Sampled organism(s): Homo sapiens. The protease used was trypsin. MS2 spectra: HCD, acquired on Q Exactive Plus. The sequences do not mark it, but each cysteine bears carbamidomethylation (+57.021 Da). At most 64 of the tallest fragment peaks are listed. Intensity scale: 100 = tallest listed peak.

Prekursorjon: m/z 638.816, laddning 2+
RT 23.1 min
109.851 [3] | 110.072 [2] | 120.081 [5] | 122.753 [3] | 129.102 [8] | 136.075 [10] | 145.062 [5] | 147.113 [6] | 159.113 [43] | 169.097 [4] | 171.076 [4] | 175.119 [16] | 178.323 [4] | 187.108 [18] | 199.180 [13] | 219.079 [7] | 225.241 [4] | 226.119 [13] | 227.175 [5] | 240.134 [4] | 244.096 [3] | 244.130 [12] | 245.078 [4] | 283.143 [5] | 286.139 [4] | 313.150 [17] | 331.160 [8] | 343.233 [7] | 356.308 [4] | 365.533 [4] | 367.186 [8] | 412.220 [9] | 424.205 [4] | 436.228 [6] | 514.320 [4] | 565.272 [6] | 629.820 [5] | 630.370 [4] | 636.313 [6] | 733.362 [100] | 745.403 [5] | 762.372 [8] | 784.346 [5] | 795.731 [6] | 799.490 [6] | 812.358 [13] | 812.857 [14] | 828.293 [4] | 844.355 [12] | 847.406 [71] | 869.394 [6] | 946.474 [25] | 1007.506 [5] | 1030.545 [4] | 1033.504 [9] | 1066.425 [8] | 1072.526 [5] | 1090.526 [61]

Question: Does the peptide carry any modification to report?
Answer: No, none to report.

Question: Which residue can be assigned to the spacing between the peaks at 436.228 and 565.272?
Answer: Between the peaks lies a gap of 129.044, matching glutamate (E), for which the residue mass is 129.043.

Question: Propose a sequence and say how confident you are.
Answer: SVGSVNPAENFR
Posterior probability: 0.99

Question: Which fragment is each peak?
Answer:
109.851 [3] [n/a] | 110.072 [2] [n/a] | 120.081 [5] [imm(F)] | 122.753 [3] [n/a] | 129.102 [8] [n/a] | 136.075 [10] [n/a] | 145.062 [5] [internal GS] | 147.113 [6] [n/a] | 159.113 [43] [a2] | 169.097 [4] [b2-H2O] | 171.076 [4] [n/a] | 175.119 [16] [y1] | 178.323 [4] [n/a] | 187.108 [18] [b2] | 199.180 [13] [n/a] | 219.079 [7] [n/a] | 225.241 [4] [n/a] | 226.119 [13] [b3-H2O] | 227.175 [5] [n/a] | 240.134 [4] [n/a] | 244.096 [3] [n/a] | 244.130 [12] [b3] | 245.078 [4] [n/a] | 283.143 [5] [n/a] | 286.139 [4] [n/a] | 313.150 [17] [b4-H2O] | 331.160 [8] [b4] | 343.233 [7] [n/a] | 356.308 [4] [n/a] | 365.533 [4] [n/a] | 367.186 [8] [y6++] | 412.220 [9] [b5-H2O] | 424.205 [4] [y7++] | 436.228 [6] [y3] | 514.320 [4] [n/a] | 565.272 [6] [y4] | 629.820 [5] [parent-H2O++] | 630.370 [4] [n/a] | 636.313 [6] [y5] | 733.362 [100] [y6] | 745.403 [5] [n/a] | 762.372 [8] [n/a] | 784.346 [5] [n/a] | 795.731 [6] [n/a] | 799.490 [6] [n/a] | 812.358 [13] [n/a] | 812.857 [14] [n/a] | 828.293 [4] [n/a] | 844.355 [12] [n/a] | 847.406 [71] [y7] | 869.394 [6] [n/a] | 946.474 [25] [y8] | 1007.506 [5] [n/a] | 1030.545 [4] [n/a] | 1033.504 [9] [y9] | 1066.425 [8] [n/a] | 1072.526 [5] [y10-H2O] | 1090.526 [61] [y10]

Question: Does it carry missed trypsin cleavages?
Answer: There are none.

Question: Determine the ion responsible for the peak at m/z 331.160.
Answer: For m/z 331.160, the assignment is b4: the first 4 residues (SVGS), charge 1+.

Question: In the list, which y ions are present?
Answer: y1, y3, y4, y5, y6, y7, y8, y9 and y10.

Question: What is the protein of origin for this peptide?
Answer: X-ray repair cross-complementing protein 5 (XRCC5, P13010), residues 588 to 599.